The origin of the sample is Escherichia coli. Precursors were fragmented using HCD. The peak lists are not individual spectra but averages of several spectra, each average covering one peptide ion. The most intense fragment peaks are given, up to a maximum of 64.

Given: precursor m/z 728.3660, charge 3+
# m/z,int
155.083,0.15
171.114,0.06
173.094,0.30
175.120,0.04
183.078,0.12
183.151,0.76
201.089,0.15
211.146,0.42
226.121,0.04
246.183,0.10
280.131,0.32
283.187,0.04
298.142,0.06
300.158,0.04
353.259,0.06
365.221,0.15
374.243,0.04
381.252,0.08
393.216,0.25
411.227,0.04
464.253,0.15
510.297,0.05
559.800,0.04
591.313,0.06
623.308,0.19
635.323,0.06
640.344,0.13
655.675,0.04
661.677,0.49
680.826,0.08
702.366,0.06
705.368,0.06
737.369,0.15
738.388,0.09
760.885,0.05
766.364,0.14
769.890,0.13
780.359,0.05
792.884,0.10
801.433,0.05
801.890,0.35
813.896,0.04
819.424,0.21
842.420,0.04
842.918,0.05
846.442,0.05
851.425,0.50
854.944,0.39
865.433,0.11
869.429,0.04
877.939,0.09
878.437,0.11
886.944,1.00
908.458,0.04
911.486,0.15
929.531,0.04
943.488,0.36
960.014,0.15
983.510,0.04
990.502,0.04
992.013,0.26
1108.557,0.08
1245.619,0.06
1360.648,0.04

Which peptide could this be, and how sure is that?
EAPLAVELDHDKVMNM(ox)QVK (0.95)

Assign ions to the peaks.
ion	m/z
int AV	171.11
a2	173.09
b2-H2O	183.08
int PL-CO	183.15
b2	201.09
int PL	211.15
y2	246.18
b3-H2O	280.13
b3	298.14
int AVE	300.16
y3	374.24
int PLAV	381.25
b4-H2O	393.22
b4	411.23
b5-H2O	464.25
int PLAVE	510.30
y10-CH4SO^2+	591.31
y10^2+	623.31
y5	635.32
y17^3+	661.68
y11^2+	680.83
y6-CH4SO	702.37
y12-CH4SO^2+	705.37
y12^2+	737.37
y6	766.36
y13-CH4SO^2+	769.89
y13-H2O^2+	792.88
y7-CH4SO	801.43
y13^2+	801.89
y14-CH4SO^2+	819.42
y14-H2O^2+	842.42
y14-NH3^2+	842.92
y14^2+	851.43
y15-CH4SO^2+	854.94
y7	865.43
y15-H2O^2+	877.94
y15-NH3^2+	878.44
y15^2+	886.94
y16-CH4SO^2+	911.49
y8-CH4SO	929.53
y16^2+	943.49
y17-CH4SO^2+	960.01
y17^2+	992.01
y9	1108.56
y10	1245.62
y11	1360.65